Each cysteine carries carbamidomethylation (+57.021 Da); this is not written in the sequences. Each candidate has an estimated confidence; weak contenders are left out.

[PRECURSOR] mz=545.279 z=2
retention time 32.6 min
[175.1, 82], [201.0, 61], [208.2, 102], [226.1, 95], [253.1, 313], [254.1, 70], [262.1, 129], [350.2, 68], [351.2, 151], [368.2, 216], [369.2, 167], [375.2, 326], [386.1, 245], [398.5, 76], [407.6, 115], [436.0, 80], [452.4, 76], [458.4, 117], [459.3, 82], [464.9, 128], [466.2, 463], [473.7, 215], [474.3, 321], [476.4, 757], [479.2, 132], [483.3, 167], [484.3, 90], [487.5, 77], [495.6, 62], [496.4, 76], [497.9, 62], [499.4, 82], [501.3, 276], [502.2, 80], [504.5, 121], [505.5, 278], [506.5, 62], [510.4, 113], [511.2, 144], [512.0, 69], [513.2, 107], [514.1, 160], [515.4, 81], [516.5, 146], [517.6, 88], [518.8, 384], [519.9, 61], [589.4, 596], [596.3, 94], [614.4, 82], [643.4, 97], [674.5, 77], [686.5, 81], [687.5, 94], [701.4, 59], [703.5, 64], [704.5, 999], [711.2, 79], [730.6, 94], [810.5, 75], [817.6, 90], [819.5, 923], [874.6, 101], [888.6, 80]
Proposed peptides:
1. (+27.99)-NKDDLTLSR	strong, 90%
Mods: formylation on the N-terminus; Molecular formula: C44H76N14O18; Calculated mass: 1088.5462 Da; Explained intensity: 52%; Bond coverage: 8 of 8; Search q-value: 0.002; Neutral mass: 1088.543 Da
Peak assignments: y6 (704.5), y7 (819.5), y4 (476.4), y5 (589.4), y3 (375.2), y8++ (474.3), b2-H2O (253.1), b4 (501.3), b3 (386.1), b3-H2O (368.2), b4-H2O (483.3), y2 (262.1), y4-H2O or b8++ (458.4), b5-H2O (596.3), b5 (614.4), y1 (175.1), b4 13C (502.2), b7-H2O (810.5)

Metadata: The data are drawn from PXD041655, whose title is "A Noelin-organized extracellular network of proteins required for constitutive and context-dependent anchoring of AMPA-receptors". The study covers Mus musculus and Rattus norvegicus. Experimental condition: method: Orbitrap Elite, nanoLC-MS/MS, CID top-10, positive; genotype: Noelin-1/2/3 triple knockout; treatment: affinity purification with anti-GluA1-4 antibody mix. Enzyme: trypsin. Peptide fragmentation: CID. Fragment masses are of low resolution, good to about 0.5 m/z.